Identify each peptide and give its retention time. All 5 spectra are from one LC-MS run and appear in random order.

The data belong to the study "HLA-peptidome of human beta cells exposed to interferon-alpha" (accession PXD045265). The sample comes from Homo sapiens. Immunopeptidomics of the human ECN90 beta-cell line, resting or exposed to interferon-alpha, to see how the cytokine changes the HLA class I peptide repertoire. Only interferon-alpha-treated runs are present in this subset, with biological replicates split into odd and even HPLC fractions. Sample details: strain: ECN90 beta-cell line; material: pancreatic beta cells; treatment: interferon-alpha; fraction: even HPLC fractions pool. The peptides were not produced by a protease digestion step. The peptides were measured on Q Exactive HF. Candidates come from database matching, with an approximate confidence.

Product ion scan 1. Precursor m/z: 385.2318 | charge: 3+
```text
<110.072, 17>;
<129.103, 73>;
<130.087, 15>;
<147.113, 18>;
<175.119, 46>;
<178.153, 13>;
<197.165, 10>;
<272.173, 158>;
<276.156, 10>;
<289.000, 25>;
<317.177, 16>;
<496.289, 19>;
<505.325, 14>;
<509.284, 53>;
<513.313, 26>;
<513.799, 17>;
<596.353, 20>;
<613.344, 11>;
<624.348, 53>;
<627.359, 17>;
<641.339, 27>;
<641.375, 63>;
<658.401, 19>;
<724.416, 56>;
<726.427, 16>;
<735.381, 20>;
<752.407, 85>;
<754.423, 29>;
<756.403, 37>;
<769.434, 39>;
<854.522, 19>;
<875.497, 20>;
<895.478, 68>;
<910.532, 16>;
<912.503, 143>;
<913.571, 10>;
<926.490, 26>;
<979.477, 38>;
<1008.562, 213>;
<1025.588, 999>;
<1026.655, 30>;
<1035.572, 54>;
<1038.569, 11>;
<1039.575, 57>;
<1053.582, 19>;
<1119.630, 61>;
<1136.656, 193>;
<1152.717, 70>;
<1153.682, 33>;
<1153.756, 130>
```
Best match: KLRENQLPR
Conf.: 99%
Assignments: 175.119 y1+, 272.173 y2+, 496.289 y4-NH3+, 513.313 y4+, 624.348 b5-NH3+, 627.359 y5+, 641.375 b5+, 752.407 b6-NH3+, 756.403 y6+, 769.434 b6+, 895.478 y7-NH3+, 912.503 y7+, 1008.562 y8-NH3+, 1025.588 y8+, 1153.682 precursor+
Eluted at 26.5 min

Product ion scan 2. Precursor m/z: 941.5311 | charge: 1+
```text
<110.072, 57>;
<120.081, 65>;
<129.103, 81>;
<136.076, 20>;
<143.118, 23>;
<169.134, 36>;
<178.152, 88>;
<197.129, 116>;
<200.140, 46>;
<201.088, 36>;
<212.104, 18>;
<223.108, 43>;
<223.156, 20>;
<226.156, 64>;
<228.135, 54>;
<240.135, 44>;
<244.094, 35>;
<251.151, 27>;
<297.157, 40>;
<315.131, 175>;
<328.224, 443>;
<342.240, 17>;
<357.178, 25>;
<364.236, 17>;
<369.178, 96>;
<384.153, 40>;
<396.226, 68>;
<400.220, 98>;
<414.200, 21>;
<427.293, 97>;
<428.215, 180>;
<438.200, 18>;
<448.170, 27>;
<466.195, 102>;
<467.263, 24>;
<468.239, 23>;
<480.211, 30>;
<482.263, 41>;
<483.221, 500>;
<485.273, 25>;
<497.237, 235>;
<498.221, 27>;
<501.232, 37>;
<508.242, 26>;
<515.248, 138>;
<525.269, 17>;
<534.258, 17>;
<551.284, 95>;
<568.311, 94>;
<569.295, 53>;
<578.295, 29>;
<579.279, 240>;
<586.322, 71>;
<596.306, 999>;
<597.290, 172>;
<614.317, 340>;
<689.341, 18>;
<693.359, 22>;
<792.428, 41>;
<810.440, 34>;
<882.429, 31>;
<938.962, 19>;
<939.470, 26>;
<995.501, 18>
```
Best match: AENLSVPVI
Conf.: 99%
Assignments: 169.134 int VP-CO, 197.129 int VP, 200.140 int NL-CO, 201.088 b2+, 228.135 int NL, 244.094 int EN, 315.131 b3+, 328.224 y3+, 357.178 int ENL, 400.220 a4+, 427.293 y4+, 428.215 b4+, 497.237 b5-H2O+, 498.221 b5-NH3+, 515.248 b5+, 586.322 a6+, 596.306 b6-H2O+, 597.290 b6-NH3+, 614.317 b6+, 693.359 b7-H2O+, 792.428 b8-H2O+, 810.440 b8+
Eluted at 77.0 min

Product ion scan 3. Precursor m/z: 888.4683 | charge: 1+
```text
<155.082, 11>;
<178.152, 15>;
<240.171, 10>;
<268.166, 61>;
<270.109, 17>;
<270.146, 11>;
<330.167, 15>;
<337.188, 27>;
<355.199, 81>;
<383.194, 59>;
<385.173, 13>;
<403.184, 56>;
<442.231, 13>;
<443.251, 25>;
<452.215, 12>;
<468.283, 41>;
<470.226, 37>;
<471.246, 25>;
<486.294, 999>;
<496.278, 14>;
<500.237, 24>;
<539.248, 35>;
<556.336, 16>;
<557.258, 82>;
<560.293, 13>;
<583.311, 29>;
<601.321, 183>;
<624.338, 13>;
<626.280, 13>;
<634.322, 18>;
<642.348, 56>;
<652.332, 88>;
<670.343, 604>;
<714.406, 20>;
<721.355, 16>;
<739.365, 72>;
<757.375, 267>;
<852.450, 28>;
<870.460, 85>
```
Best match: SSIDPGLSI
Conf.: 99%
Assignments: 155.082 int PG, 268.166 int PGL, 270.109 int DPG, 355.199 int PGLS, 383.194 int IDPG, 385.173 b4-H2O+, 403.184 b4+, 468.283 y5-H2O+, 486.294 y5+, 500.237 b5+, 539.248 b6-H2O+, 557.258 b6+, 583.311 y6-H2O+, 601.321 y6+, 642.348 a7+, 652.332 b7-H2O+, 670.343 b7+, 714.406 y7+, 739.365 b8-H2O+, 757.375 b8+, 870.460 precursor-H2O+
Eluted at 72.4 min

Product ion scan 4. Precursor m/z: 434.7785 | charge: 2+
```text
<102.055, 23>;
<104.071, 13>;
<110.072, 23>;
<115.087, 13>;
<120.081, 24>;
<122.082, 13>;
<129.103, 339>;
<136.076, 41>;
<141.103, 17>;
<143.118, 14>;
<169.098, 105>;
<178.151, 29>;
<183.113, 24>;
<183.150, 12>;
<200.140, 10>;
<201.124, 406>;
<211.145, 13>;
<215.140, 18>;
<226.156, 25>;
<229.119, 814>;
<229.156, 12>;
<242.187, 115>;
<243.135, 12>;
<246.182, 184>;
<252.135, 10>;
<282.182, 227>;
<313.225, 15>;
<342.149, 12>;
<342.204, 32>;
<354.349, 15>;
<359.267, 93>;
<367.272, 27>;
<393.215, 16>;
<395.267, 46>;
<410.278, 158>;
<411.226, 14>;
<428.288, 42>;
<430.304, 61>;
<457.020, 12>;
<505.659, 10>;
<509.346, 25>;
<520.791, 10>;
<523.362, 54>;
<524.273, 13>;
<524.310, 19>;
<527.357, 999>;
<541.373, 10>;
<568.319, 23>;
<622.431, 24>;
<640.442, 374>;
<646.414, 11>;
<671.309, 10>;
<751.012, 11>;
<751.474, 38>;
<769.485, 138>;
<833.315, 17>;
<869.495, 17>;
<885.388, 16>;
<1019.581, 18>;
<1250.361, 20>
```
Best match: VEIPALKV
Conf.: 99%
Assignments: 102.055 immonium E, 141.103 int PA-CO, 169.098 int PA, 183.150 int IP-CO, 201.124 a2+, 211.145 int IP, 215.140 int EI-CO, 229.119 b2+, 229.156 y2-NH3+, 242.187 int LK, 243.135 int EI, 246.182 y2+, 282.182 int IPA, 313.225 int ALK, 342.204 b3+, 359.267 y3+, 395.267 int IPAL, 410.278 int PALK, 411.226 int EIPA, 430.304 y4+, 527.357 y5+, 640.442 y6+, 751.474 b7+, 769.485 y7+
Eluted at 63.3 min

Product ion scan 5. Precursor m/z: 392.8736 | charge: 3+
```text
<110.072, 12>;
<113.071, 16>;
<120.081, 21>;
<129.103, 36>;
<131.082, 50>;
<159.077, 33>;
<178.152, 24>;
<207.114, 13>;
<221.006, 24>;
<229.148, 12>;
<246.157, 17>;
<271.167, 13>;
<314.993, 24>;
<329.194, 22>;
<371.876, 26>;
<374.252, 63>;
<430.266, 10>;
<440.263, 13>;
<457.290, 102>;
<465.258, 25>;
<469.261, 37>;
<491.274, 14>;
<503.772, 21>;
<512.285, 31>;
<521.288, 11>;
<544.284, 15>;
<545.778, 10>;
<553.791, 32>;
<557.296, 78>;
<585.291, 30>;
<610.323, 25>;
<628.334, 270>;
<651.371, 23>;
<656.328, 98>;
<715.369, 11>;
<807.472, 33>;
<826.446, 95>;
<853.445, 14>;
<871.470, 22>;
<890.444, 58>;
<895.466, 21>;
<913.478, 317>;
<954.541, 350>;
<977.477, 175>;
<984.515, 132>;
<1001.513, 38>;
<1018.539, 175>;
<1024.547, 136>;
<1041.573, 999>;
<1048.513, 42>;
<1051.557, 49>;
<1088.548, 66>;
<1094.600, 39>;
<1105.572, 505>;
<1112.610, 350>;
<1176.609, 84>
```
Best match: ASFRGHM[Oxidation]ARK
Conf.: 99%
Assignments: 110.072 immonium H, 120.081 immonium F, 129.103 y1-H2O+, 131.082 a2+, 159.077 b2+, 374.252 y3+, 457.290 y4-CH4SO+, 521.288 y4+, 544.284 y9-H2O++, 628.334 a6+, 651.371 y6-CH4SO+, 656.328 b6+, 715.369 y6+, 807.472 y7-CH4SO+, 871.470 y7+, 954.541 y8-CH4SO+, 1001.513 y8-NH3+, 1018.539 y8+, 1041.573 y9-CH4SO+, 1088.548 y9-NH3+, 1105.572 y9+, 1176.609 precursor+
Eluted at 20.5 min